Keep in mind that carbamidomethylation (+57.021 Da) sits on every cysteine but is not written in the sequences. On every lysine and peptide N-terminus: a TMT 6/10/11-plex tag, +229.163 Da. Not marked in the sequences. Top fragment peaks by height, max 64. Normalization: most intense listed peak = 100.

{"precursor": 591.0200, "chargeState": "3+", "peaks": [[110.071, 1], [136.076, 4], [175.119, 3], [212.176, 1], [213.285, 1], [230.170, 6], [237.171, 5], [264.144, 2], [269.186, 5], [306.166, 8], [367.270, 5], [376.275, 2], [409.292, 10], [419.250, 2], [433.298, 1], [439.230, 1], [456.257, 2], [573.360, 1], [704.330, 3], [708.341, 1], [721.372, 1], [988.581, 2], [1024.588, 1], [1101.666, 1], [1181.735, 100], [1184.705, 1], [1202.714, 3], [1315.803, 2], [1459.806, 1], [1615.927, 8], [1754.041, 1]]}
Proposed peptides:
1. SGKQEITLPPSR - 0.90
Modifications: only the fixed ones
Calculated monoisotopic mass: 1770.0405 Da
Precursor error: -1.3 ppm
Bonds covered: 5 of 11
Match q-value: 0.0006
Protein match: Cell surface glycoprotein MUC18 (MCAM, P43121)
Position in protein: 593-604
Measured neutral mass: 1770.038 Da
Residues whose order the peaks leave open: S1-E5, P9-S11
Matched peaks:
m/z 175.12: y(1) +R
m/z 456.26: y(4) +PPS
m/z 988.58: b(5)
m/z 1101.67: b(6) +I
m/z 1202.71: b(7) +T
m/z 1315.80: b(8) +L
m/z 439.23: y(4)-NH3
m/z 1184.71: b(7)-H2O
m/z 230.17: intact tag

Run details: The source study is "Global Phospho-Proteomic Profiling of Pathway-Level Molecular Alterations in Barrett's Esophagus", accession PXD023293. The sample derives from Homo sapiens. Sample conditions: material: esophageal biopsy; multiplexed: Barrett's esophagus, paired adjacent normal and non-Barrett's control biopsies. Protein cleavage by trypsin. Acquired on Q Exactive HF-X. The peak lists were processed by MaxQuant, which moves fragments of known charge to their 1+ m/z.